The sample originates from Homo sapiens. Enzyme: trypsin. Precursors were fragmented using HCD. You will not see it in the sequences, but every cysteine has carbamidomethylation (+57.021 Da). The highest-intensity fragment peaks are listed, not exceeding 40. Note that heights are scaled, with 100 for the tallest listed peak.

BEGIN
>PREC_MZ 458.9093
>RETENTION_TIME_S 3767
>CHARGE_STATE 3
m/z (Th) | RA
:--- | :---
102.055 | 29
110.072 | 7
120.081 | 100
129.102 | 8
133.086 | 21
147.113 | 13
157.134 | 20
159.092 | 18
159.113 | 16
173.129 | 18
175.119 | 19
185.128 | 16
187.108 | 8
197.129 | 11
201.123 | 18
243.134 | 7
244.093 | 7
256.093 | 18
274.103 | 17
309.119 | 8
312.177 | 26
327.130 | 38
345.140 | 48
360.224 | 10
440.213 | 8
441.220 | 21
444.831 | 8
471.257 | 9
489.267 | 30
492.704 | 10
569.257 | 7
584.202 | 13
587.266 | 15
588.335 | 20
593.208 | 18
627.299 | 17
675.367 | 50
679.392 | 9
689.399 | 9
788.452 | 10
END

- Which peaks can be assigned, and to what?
  147.113: y1; 360.224: y3; 489.267: y4; 588.335: y5; 675.367: y6; 788.452: y7; 274.103: b3; 345.140: b4; 587.266: b6; 129.102: y1-H2O; 471.257: y4-H2O; 256.093: b3-H2O; 327.130: b4-H2O; 440.213: b5-H2O; 569.257: b6-H2O; 102.055: a1; 157.134: internal AL-CO; 159.113: internal SV-CO; 173.129: internal LS-CO; 185.128: internal AL; 187.108: internal SV; 201.123: internal LS; 243.134: internal LE; 244.093: internal EN

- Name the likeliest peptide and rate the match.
  (+42.01)-SGSALELSVENVK, almost certain, 99%

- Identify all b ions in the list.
  b3, b4 and b6.

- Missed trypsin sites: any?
  None present.

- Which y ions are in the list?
  y1, y3, y4, y5, y6 and y7.